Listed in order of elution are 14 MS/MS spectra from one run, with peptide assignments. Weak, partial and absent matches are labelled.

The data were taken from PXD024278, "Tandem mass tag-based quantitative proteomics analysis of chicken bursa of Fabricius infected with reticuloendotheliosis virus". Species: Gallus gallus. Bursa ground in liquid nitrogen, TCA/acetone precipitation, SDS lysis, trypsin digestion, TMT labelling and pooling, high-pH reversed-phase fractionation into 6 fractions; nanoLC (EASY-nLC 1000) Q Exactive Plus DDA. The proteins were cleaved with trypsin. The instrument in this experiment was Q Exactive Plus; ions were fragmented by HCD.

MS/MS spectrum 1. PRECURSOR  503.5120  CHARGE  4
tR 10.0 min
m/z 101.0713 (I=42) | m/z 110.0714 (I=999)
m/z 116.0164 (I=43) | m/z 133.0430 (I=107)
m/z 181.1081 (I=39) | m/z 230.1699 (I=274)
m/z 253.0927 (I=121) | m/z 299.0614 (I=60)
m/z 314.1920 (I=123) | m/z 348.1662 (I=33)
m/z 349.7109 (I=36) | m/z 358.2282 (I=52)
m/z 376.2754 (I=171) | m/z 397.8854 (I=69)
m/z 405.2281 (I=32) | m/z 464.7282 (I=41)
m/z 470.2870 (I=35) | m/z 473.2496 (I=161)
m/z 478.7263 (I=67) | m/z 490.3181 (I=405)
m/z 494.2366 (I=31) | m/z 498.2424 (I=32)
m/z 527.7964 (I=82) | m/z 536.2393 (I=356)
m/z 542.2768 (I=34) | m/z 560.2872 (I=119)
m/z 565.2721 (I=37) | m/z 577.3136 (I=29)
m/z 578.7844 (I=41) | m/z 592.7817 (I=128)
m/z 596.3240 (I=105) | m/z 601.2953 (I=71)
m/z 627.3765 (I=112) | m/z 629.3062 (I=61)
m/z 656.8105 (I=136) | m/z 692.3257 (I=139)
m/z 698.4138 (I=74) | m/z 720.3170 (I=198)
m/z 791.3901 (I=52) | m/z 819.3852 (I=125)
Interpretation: [+229.1629]-QDSC[+57.0215]VHDLQAHNK[+229.1629] at M+1, probability 99%
Modifications: a TMT 6/10/11-plex tag on the N-terminus, carbamidomethylation on C4 and a TMT 6/10/11-plex tag on K13 | Molecular formula: C78[13C]8H138N24[15N]2O27S | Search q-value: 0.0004 | Neutral mass: 2010.019 Da (M+1 peak)
Fragment assignments:
Q immonium: 101.07
H immonium: 110.07
C(cam) immonium: 133.04
tag ion: 230.17
int(HD): 253.09
y3^2: 314.19
y4^2: 349.71
b1: 358.23
y1: 376.28
y8^3: 397.89
y5-NH3^2: 405.23
y6^2: 470.29
b6^2: 478.73
y2: 490.32
int(HDLQ): 494.24
y7^2: 527.80
b7^2: 536.24
b3-H2O: 542.28
b3: 560.29
b8^2: 592.78
y8^2: 596.32
y3: 627.38
b9^2: 656.81
b10^2: 692.33
y4: 698.41
b4: 720.32
a5: 791.39
b5: 819.39

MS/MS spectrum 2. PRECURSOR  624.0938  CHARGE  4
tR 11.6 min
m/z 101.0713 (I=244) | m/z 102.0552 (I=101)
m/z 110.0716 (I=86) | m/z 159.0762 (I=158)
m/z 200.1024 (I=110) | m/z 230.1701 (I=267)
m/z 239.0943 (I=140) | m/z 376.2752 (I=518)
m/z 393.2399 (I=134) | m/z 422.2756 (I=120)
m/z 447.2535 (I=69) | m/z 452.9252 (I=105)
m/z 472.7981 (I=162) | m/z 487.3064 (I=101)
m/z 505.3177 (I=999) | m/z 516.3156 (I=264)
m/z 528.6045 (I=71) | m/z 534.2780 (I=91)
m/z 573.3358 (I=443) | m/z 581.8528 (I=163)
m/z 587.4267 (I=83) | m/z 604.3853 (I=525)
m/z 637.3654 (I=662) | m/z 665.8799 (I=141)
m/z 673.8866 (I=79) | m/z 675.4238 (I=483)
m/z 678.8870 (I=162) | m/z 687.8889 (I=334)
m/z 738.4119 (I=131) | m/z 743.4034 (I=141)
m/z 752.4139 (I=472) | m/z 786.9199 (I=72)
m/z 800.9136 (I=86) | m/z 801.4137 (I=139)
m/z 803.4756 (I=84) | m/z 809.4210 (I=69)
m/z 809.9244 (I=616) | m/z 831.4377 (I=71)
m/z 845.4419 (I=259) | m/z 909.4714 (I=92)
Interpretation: [+229.1629]-K[+229.1629]QQTSNQTEN[+0.9840]AQAVEK[+229.1629] at M+1, probability 90%
Modifications: a TMT 6/10/11-plex tag on the N-terminus, a TMT 6/10/11-plex tag on K1, deamidation on N10 and a TMT 6/10/11-plex tag on K16 | Molecular formula: C96[13C]12H181N26[15N]3O37 | Neutral mass: 2492.346 Da (M+1 peak)
Fragment assignments:
Q immonium: 101.07
E immonium: 102.06
int(AQ): 200.10
tag ion: 230.17
y1: 376.28
y5-H2O^2: 393.24
b3^2: 422.28
b4^2: 472.80
y2-H2O: 487.31
y2: 505.32
b5^2: 516.32
b6^2: 573.34
b1: 587.43
y3: 604.39
b7^2: 637.37
y4: 675.42
b8-H2O^2: 678.89
b8^2: 687.89
b9-H2O^2: 743.40
b9^2: 752.41
b10-H2O^2: 800.91
b10-NH3^2: 801.41
y5: 803.48
b10^2: 809.92
b11^2: 845.44
b12^2: 909.47

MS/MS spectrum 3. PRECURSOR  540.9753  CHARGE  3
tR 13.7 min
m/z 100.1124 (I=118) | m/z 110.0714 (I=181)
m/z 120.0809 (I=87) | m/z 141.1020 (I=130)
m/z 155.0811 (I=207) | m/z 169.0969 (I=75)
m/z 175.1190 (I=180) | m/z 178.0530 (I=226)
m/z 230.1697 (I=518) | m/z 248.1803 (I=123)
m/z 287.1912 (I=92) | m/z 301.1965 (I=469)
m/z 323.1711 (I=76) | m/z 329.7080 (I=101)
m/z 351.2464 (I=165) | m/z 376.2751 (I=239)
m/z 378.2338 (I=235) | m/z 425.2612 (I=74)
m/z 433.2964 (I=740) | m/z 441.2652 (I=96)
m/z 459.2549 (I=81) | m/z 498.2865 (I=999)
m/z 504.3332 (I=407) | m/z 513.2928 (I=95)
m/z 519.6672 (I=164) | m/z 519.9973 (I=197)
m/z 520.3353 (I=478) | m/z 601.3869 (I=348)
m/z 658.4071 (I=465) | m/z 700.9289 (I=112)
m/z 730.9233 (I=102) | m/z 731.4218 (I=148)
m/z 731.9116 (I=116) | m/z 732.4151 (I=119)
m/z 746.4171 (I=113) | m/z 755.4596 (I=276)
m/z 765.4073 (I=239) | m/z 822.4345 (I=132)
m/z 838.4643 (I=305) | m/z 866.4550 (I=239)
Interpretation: [+229.1629]-GPGGPP[+15.9949]GTPGPAGK[+229.1629], probability 70%
Neutral mass: 1619.904 Da
Fragment assignments:
int(PA-CO): 141.10
int(PG): 155.08
int(PA): 169.10
tag ion: 230.17
b1: 287.19
y4^2: 301.20
int(PGPA): 323.17
y5^2: 329.71
y1: 376.28
y6^2: 378.23
y2: 433.30
b3: 441.27
b4: 498.29
y3: 504.33
y4: 601.39
y5: 658.41
y6: 755.46
b7: 765.41
a8: 838.46
b8: 866.46

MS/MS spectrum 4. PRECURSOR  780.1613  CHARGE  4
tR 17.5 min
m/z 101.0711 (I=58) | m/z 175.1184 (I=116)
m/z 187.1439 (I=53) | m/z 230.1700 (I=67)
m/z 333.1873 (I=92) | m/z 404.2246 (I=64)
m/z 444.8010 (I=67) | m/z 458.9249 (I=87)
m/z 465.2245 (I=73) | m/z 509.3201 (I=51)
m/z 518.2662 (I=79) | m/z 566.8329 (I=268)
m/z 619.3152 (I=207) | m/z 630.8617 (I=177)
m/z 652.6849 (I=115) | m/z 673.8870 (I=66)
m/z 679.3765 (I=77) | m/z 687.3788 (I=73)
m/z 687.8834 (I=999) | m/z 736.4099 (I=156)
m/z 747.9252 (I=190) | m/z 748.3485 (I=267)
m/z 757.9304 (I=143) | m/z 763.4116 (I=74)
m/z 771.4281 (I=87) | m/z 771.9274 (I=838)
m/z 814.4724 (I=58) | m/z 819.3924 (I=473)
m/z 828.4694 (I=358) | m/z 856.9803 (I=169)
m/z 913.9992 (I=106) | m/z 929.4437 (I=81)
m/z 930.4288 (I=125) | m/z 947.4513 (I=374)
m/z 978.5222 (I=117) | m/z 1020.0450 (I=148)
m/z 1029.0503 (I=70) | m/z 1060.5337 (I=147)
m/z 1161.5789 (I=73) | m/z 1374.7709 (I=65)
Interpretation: [+229.1629]-TTVK[+229.1629]EDQNPALGNETLQAETNASAR at M+1, probability 99%
Modifications: a TMT 6/10/11-plex tag on the N-terminus and a TMT 6/10/11-plex tag on K4 | Molecular formula: C124[13C]8H220N36[15N]2O48 | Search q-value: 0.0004 | Neutral mass: 3116.616 Da (M+1 peak)
Fragment assignments:
Q immonium: 101.07
y1: 175.12
tag ion: 230.17
y3: 333.19
y4: 404.22
b4^2: 444.80
y9-H2O^2: 465.22
b5^2: 509.32
y5: 518.27
b6^2: 566.83
y6: 619.32
b7^2: 630.86
b8-NH3^2: 679.38
b8^2: 687.88
b9^2: 736.41
b10-NH3^2: 763.41
b10^2: 771.93
y8: 819.39
b11^2: 828.47
b12^2: 856.98
b13^2: 914.00
y9-H2O: 929.44
y9-NH3: 930.43
y9: 947.45
b14^2: 978.52
b15-H2O^2: 1020.05
b15^2: 1029.05
y10: 1060.53
y11: 1161.58
b8: 1374.77

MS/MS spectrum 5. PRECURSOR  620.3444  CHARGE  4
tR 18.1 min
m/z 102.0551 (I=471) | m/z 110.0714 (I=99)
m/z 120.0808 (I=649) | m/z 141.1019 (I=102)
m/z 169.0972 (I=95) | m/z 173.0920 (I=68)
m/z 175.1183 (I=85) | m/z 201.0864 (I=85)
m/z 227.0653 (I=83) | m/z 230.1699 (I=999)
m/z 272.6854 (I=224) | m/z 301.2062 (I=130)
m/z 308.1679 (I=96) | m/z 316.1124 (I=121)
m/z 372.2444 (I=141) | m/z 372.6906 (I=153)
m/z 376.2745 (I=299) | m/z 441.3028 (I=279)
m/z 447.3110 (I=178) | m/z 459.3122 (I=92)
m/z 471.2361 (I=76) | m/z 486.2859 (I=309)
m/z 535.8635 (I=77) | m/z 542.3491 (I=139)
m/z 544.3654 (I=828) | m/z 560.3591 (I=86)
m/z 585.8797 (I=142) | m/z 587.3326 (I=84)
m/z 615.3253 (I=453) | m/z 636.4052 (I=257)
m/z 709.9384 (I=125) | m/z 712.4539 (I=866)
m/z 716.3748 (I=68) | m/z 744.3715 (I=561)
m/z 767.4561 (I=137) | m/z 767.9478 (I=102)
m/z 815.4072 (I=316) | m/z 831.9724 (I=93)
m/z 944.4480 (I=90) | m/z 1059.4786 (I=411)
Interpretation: [+229.1629]-AANEEAEDFTTK[+229.1629]PAPAK[+229.1629] at M+1, probability 99%
Modifications: a TMT 6/10/11-plex tag on the N-terminus, a TMT 6/10/11-plex tag on K12 and a TMT 6/10/11-plex tag on K17 | Molecular formula: C101[13C]12H180N23[15N]3O35 | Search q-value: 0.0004 | Neutral mass: 2477.348 Da (M+1 peak)
Fragment assignments:
E immonium: 102.06
F immonium: 120.08
int(PA-CO): 141.10
int(PA): 169.10
int(EA-CO): 173.09
int(EA): 201.09
tag ion: 230.17
y3^2: 272.69
b1: 301.21
int(AED): 316.11
b2: 372.24
y1: 376.27
int(TK[+229.1629]-H2O): 441.30
y2: 447.31
int(TK[+229.1629]): 459.31
b3: 486.29
int(TTK[+229.1629]-H2O): 542.35
y3: 544.37
int(TTK[+229.1629]): 560.36
y7^2: 585.88
a4: 587.33
b4: 615.33
y8^2: 636.41
y9^2: 709.94
y5: 712.45
a5: 716.37
b5: 744.37
y10^2: 767.46
b6: 815.41
y11^2: 831.97
b7: 944.45
b8: 1059.48

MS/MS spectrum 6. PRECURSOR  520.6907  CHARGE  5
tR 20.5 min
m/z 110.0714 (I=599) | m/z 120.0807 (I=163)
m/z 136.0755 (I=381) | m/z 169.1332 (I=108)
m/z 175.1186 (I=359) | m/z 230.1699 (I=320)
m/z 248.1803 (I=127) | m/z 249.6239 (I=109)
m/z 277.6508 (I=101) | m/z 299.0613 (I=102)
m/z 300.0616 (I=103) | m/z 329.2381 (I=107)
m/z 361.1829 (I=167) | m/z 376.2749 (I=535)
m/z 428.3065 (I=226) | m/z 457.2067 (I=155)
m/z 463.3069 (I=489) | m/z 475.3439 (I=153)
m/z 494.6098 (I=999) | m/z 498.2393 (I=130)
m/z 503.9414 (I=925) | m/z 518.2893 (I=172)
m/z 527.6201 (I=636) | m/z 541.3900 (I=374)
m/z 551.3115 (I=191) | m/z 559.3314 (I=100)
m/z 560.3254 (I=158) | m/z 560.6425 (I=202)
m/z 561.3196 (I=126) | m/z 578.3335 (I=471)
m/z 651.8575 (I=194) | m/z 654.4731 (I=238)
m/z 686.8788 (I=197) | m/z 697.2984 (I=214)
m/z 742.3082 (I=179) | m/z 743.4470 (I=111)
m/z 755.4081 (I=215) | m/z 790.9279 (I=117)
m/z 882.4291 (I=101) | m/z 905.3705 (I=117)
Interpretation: [+229.1629]-DTLLALHQHGGHAVPPFDSK[+229.1629] at M+1, probability 99%
Modifications: a TMT 6/10/11-plex tag on the N-terminus and a TMT 6/10/11-plex tag on K20 | Molecular formula: C112[13C]8H186N30[15N]2O32 | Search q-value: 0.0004 | Neutral mass: 2598.417 Da (M+1 peak)
Fragment assignments:
H immonium: 110.07
F immonium: 120.08
tag ion: 230.17
y1: 376.27
int(PPFD): 457.21
y2: 463.31
b12^3: 503.94
b13^3: 527.62
b3: 559.33
y3-H2O: 560.33
b14^3: 560.64
y3: 578.33
b11^2: 686.88
b5: 743.45
b12^2: 755.41
b13^2: 790.93

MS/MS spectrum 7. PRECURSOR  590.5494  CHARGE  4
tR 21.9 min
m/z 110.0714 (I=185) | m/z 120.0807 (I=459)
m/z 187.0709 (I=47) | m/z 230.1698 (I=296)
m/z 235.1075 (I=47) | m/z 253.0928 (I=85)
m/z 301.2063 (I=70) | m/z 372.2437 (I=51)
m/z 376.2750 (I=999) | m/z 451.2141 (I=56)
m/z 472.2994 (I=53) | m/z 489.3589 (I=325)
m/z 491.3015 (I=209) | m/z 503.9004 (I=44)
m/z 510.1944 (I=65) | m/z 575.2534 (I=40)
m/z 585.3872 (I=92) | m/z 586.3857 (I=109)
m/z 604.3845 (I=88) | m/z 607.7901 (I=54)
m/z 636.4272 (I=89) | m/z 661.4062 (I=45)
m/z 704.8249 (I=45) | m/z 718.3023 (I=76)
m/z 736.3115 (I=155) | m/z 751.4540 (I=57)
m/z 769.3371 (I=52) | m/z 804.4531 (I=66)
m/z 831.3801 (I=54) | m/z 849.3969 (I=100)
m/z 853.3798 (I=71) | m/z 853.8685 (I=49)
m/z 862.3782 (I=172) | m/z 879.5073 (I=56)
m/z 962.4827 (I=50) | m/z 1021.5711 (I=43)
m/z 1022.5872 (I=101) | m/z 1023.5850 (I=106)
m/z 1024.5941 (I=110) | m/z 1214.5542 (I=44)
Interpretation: unknown
Neutral mass: 2358.168 Da

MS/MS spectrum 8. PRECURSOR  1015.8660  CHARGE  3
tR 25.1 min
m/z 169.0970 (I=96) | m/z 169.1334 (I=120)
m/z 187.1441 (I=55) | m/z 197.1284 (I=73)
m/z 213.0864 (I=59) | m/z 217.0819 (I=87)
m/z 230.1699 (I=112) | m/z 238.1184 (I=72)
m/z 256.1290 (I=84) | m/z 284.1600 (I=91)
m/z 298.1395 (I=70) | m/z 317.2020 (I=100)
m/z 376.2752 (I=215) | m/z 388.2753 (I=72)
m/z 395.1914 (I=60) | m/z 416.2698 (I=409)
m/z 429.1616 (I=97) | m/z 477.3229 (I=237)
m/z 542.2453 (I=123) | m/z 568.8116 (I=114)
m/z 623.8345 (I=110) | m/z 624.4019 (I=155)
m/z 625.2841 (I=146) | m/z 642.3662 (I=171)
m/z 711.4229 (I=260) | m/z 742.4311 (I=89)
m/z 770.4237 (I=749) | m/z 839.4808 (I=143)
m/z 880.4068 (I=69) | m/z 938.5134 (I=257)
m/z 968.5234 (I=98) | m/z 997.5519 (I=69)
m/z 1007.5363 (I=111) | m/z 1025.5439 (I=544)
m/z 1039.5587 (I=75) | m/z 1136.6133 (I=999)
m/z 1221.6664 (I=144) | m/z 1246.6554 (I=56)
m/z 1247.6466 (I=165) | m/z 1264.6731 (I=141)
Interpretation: [+229.1629]-SVPEQPASPVSEETIQPAEQSFTK[+229.1629] at M+1, probability 99%
Modifications: a TMT 6/10/11-plex tag on the N-terminus and a TMT 6/10/11-plex tag on K24 | Molecular formula: C128[13C]8H216N30[15N]2O46 | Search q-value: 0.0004 | Neutral mass: 3044.576 Da (M+1 peak)
Fragment assignments:
int(PA): 169.10
int(VP-CO): 169.13
int(VP): 197.13
int(SE): 217.08
tag ion: 230.17
int(PAS-H2O): 238.12
int(PAS): 256.13
int(SPV): 284.16
int(PAE): 298.14
b1: 317.20
y1: 376.28
a2: 388.28
b2: 416.27
y2: 477.32
int(PVSEE): 542.25
y8^2: 568.81
y9-H2O^2: 623.83
b4: 642.37
y4: 711.42
a5: 742.43
b5: 770.42
y5: 839.48
b7: 938.51
y6: 968.52
a8: 997.55
b8-H2O: 1007.54
b8: 1025.54
y7: 1039.56
y8: 1136.61
b10: 1221.67
y9-H2O: 1246.66
y9-NH3: 1247.65
y9: 1264.67

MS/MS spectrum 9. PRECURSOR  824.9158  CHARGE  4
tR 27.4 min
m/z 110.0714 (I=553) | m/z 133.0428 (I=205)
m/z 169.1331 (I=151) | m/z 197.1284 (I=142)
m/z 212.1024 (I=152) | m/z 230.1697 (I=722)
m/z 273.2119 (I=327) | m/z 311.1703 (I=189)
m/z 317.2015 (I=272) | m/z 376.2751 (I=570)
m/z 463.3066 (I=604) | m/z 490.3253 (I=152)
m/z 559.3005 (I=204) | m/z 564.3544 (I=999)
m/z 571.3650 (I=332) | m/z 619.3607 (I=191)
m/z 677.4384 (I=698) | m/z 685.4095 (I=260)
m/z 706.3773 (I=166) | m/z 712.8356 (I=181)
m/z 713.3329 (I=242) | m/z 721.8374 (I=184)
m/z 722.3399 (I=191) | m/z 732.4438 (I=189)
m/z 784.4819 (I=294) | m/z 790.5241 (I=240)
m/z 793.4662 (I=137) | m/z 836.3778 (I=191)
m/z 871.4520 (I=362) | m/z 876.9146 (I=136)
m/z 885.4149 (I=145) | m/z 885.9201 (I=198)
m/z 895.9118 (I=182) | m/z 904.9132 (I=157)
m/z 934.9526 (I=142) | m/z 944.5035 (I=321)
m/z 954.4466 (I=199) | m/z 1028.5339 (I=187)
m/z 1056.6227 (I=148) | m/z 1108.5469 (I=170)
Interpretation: [+229.1629]-LIDNVC[+57.0215]HC[+57.0215]NSIGSSVPVNC[+57.0215]EILTSK[+229.1629] + a sodium ion in place of a proton (+21.982 Da) (site open), probability 90%
Neutral mass: 3295.634 Da
Fragment assignments:
H immonium: 110.07
C(cam) immonium: 133.04
int(VP-CO): 169.13
int(VP): 197.13
tag ion: 230.17
int(PVN): 311.17
y1: 376.28
y2: 463.31
y3: 564.35
b3: 571.37
y4: 677.44
b4: 685.41
y10^2: 706.38
b10-H2O^2: 712.84
b10-NH3^2: 713.33
b10^2: 721.84
b10^2 iso1: 722.34
b5: 784.48
y5: 790.52
y14^2: 871.45
b14-NH3^2: 885.41
b14-NH3^2 iso1: 885.92
b15-NH3^2: 934.95
b6: 944.50
y17^2: 1028.53
y18^2: 1108.55

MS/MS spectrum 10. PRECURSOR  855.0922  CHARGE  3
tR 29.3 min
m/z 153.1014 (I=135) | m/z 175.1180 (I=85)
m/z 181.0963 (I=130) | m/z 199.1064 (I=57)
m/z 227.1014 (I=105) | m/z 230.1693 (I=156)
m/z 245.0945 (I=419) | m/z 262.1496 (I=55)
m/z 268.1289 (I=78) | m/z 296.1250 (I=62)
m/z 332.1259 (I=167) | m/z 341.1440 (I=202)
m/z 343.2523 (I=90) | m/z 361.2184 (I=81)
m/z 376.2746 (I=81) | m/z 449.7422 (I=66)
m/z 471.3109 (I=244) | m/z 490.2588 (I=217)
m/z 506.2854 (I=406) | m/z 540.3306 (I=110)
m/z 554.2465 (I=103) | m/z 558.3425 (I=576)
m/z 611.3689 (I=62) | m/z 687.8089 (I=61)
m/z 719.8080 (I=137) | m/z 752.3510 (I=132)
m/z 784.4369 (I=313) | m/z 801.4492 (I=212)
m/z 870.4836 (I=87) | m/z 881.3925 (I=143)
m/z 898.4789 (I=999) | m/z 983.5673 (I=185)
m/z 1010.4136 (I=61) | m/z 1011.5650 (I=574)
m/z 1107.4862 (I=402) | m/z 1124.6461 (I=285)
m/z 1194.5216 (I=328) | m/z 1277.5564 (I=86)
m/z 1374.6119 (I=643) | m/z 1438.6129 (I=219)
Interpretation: [+229.1629]-LQSPENLLPM[+15.9949]SPEEFDEVSR at M+1, probability 90%; alternatively [+229.1629]-LQSPENLLP[+15.9949]MSPEEFDEVSR at M+1, probability 10%
These differ only in where the modification sits.
Modifications: a TMT 6/10/11-plex tag on the N-terminus and oxidation on M10 | Molecular formula: C108[13C]4H177N26[15N]O39S | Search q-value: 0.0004 | Neutral mass: 2562.255 Da (M+1 peak)
Fragment assignments under the best match:
y1: 175.12
int(PE-CO): 199.11
int(PE): 227.10
tag ion: 230.17
int(PM[+15.9949]): 245.09
y2: 262.15
int(PM[+15.9949]S): 332.13
int(PEN): 341.14
b1: 343.25
y3: 361.22
b2: 471.31
y4: 490.26
b3-H2O: 540.33
y9^2: 554.25
b3: 558.34
y12-CH4SO^2: 687.81
y12^2: 719.81
y6: 752.35
b5: 784.44
a6: 870.48
y7: 881.39
b6: 898.48
a7: 983.57
b7: 1011.57
y9: 1107.49
b8: 1124.65
y10: 1194.52
y11-CH4SO: 1277.56
y12-CH4SO: 1374.61
y12: 1438.61

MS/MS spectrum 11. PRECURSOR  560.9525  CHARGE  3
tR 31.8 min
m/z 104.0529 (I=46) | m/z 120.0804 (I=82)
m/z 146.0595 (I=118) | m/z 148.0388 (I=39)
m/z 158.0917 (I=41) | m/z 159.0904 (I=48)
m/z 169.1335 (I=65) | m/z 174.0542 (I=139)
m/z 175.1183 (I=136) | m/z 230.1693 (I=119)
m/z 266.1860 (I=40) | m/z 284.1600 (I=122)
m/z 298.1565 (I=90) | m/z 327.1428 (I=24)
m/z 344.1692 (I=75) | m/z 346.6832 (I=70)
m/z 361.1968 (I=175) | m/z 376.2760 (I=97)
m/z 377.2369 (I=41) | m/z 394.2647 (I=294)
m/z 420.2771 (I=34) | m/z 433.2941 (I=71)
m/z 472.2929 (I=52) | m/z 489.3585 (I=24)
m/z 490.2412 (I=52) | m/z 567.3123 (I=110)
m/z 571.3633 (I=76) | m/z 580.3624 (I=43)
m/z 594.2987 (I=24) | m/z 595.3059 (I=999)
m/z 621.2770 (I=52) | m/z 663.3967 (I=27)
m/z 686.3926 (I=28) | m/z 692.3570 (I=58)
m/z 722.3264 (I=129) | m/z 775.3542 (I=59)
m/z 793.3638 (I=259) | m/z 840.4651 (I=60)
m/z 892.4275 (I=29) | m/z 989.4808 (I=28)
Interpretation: [+229.1629]-FW[+31.9898]PPVATMEWR, probability 90%
Modifications: a TMT 6/10/11-plex tag on the N-terminus and dioxidation on W2 | Molecular formula: C77[13C]4H114N17[15N]O19S | Precursor error: +1.4 ppm | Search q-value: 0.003 | Neutral mass: 1679.836 Da
Fragment assignments:
M immonium: 104.05
F immonium: 120.08
y1-NH3: 158.09
W immonium: 159.09
y1: 175.12
tag ion: 230.17
y2-NH3: 344.17
y2: 361.20
b1: 377.24
y3: 490.24
a2: 567.31
b2: 595.31
y4: 621.28
b3: 692.36
y5: 722.33
y6-H2O: 775.35
y6: 793.36
y7: 892.43
y8: 989.48

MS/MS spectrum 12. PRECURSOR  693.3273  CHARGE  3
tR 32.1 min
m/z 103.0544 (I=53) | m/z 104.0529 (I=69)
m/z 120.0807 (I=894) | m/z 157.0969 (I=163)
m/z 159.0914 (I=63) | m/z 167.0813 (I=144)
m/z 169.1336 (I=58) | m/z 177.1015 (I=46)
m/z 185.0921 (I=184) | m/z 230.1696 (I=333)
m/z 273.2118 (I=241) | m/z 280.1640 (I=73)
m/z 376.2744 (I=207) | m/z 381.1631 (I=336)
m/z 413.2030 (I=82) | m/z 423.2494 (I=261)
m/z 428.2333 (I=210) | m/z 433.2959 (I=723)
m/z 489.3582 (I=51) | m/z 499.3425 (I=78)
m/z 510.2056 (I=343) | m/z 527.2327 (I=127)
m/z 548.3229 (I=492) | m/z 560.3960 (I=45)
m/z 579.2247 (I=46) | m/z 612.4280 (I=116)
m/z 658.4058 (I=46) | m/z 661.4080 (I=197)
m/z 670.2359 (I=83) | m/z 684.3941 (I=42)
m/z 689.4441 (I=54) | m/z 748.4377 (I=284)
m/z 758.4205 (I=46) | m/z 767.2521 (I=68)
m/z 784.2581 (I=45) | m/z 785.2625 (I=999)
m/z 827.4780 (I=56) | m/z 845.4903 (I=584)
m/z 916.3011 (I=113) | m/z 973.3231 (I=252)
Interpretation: [+229.1629]-C[+47.9847]EC[+57.0215]DMGFLPSLDGK[+229.1629], probability 90%
Modifications: a TMT 6/10/11-plex tag on the N-terminus, trioxidation on C1, carbamidomethylation on C3 and a TMT 6/10/11-plex tag on K14 | Molecular formula: C81[13C]8H142N18[15N]2O30S3 | Precursor error: +1.4 ppm | Neutral mass: 2076.960 Da
Fragment assignments:
M immonium: 104.05
F immonium: 120.08
int(PS-CO): 157.10
int(PS-H2O): 167.08
int(PS): 185.09
tag ion: 230.17
y1: 376.27
b1: 381.16
int(PSLD): 413.20
y6^2: 423.25
y2: 433.30
b2: 510.21
y3: 548.32
y4: 661.41
b3: 670.24
y5: 748.44
b4-H2O: 767.25
b4: 785.26
y6-H2O: 827.48
y6: 845.49
b5: 916.30
b6: 973.32

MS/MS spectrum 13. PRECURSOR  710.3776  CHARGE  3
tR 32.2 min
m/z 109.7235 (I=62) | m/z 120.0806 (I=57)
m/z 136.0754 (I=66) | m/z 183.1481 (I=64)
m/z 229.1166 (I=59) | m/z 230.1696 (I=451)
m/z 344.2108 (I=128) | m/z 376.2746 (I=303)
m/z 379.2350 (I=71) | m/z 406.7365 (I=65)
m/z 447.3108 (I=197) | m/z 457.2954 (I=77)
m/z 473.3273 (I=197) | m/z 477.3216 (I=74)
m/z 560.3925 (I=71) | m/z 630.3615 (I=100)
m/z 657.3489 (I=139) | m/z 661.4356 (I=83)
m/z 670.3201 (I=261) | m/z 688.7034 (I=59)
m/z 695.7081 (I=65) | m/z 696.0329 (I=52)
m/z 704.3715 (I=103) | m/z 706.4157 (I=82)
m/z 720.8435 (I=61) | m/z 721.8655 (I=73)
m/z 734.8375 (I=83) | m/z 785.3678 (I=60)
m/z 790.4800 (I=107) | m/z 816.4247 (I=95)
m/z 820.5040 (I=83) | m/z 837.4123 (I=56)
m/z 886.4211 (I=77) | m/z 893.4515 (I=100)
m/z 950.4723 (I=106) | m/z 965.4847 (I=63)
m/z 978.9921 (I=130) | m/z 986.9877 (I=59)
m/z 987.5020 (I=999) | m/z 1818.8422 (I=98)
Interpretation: [+229.1629]-NLTEEMAALDETIAK[+229.1629], carrying a sodium ion in place of a proton (+21.982 Da) at an undetermined site, probability 90%
Neutral mass: 2128.111 Da
Fragment assignments:
tag ion: 230.17
b1: 344.21
y1: 376.27
y2: 447.31
b2: 457.30
y3: 560.39
y10^2: 657.35
y4: 661.44
parent-H2O^3: 704.37
y11^2: 721.87
y5: 790.48
b5: 816.42
y14^2: 893.45

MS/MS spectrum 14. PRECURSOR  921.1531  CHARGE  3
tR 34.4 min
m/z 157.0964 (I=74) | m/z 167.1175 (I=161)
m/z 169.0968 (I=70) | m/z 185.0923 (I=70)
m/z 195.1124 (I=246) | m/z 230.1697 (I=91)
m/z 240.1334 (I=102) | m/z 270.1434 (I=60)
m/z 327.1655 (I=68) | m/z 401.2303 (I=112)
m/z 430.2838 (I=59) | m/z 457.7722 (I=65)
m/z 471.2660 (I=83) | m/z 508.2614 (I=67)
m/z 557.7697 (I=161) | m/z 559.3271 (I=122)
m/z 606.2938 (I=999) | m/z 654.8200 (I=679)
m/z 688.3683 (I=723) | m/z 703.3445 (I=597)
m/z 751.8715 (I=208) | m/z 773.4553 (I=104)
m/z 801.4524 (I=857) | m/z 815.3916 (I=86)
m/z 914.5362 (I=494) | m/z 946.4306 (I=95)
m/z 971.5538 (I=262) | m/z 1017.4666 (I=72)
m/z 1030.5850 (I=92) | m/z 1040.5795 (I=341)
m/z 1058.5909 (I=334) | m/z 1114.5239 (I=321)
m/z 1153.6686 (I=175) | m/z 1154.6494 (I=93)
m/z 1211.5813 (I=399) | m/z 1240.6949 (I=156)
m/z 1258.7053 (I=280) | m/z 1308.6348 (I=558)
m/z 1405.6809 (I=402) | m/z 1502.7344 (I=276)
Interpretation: [+229.1629]-SLEEILGSISPPPPPAMTNEAGAPR at M+1, probability 99%
Modifications: a TMT 6/10/11-plex tag on the N-terminus | Molecular formula: C118[13C]4H199N30[15N]O39S | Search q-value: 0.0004 | Neutral mass: 2760.437 Da (M+1 peak)
Fragment assignments:
int(SP-CO): 157.10
int(PP-CO): 167.12
int(PA): 169.10
int(SP): 185.09
int(PP): 195.11
tag ion: 230.17
b2: 430.28
y5: 471.27
y11^2: 557.77
b3: 559.33
y12^2: 606.29
y13^2: 654.82
b4: 688.37
y14^2: 703.34
y15^2: 751.87
a5: 773.46
b5: 801.45
y8: 815.39
b6: 914.54
y9: 946.43
b7: 971.55
y10: 1017.47
b8-H2O: 1040.58
b8: 1058.59
y11: 1114.52
b9-H2O: 1153.67
y12: 1211.58
b10-H2O: 1240.69
b10: 1258.71
y13: 1308.63
y14: 1405.68
y15: 1502.73